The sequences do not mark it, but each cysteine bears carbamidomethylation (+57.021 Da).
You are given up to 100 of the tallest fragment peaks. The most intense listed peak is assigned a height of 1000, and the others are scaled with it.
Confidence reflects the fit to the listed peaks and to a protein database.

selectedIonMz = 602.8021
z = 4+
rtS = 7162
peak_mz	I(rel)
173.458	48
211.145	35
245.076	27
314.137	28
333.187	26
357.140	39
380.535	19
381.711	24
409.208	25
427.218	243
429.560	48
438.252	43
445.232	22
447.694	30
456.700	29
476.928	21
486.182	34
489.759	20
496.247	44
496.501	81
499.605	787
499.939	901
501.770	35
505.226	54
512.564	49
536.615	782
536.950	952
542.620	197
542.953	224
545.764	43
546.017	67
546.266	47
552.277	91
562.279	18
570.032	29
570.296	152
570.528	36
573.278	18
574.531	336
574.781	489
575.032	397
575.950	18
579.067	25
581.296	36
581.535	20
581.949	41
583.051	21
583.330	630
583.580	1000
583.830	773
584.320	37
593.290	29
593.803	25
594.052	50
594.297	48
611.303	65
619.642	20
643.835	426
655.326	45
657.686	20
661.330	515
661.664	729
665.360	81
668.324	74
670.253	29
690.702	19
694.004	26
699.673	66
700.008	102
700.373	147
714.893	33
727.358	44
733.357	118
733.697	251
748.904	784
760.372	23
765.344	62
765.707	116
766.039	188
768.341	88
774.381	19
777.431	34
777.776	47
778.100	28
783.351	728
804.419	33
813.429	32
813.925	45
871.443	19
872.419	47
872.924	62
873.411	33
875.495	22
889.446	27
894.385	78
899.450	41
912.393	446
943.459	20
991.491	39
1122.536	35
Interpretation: LPTDPSGDEPIFHISHIDRVY
ID confidence: confident, 99%
Modifications: none | Chemical formula: C109H162N28O34 | Theoretical neutral mass: 2407.1808 Da | Backbone bonds with an ion: 15 of 20 | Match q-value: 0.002 | Source protein: Intersectin-1 (Itsn1, Q9Z0R4) | Residues: 1522-1542 | Organism: Mus musculus | Cleavage: one end was not made by the enzyme | Residues whose order the peaks leave open: P5-S6, S15-H16, D18-Y21
What each peak is: [(499.939, "y12³⁺ M+1"), (499.605, "y12³⁺"), (748.904, "y12²⁺"), (661.664, "y17³⁺ M+1"), (783.351, "b8"), (661.330, "y17³⁺"), (574.781, "y20⁴⁺ M+1"), (912.393, "b9"), (643.835, "y10²⁺"), (575.032, "y20⁴⁺ M+2"), (574.531, "y20⁴⁺"), (733.697, "y19³⁺ M+1"), (427.218, "b4"), (542.953, "y13³⁺ M+1"), (542.620, "y13³⁺"), (766.039, "y20³⁺ M+1"), (570.296, "y9²⁺"), (700.373, "y11²⁺"), (733.357, "y19³⁺"), (765.707, "y20³⁺"), (700.008, "y18³⁺ M+1"), (552.277, "y4"), (665.360, "y5"), (894.385, "b9-H2O"), (668.324, "b7"), (699.673, "y18³⁺"), (611.303, "b6"), (765.344, "b8-H2O"), (872.924, "b16²⁺ M+1"), (429.560, "y10³⁺"), (872.419, "b16²⁺"), (813.925, "y13²⁺ M+1"), (899.450, "y15²⁺"), (581.949, "b16³⁺"), (991.491, "y17²⁺"), (357.140, "int(DPSG)"), (1122.536, "b11"), (501.770, "y8²⁺"), (211.145, "b2"), (486.182, "int(PSGDE)"), (804.419, "y13-H2O²⁺"), (813.429, "y13²⁺"), (593.290, "b6-H2O"), (314.137, "int(PTD)"), (889.446, "y7"), (333.187, "y5²⁺"), (409.208, "b4-H2O"), (760.372, "b14²⁺"), (445.232, "y7²⁺"), (619.642, "b17³⁺"), (380.535, "y9³⁺"), (871.443, "y7-H2O")]

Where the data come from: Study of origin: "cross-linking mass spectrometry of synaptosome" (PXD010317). The specimen is from Mus musculus. Sample conditions: run type: fraction series; strain: C57BL/6; material: hippocampus; extract: synaptosome fraction; treatment: DSSO cross-linking; fraction: SCX fraction 17. The protein sample was treated with trypsin for digestion. These are CID spectra acquired on LTQ Orbitrap Elite.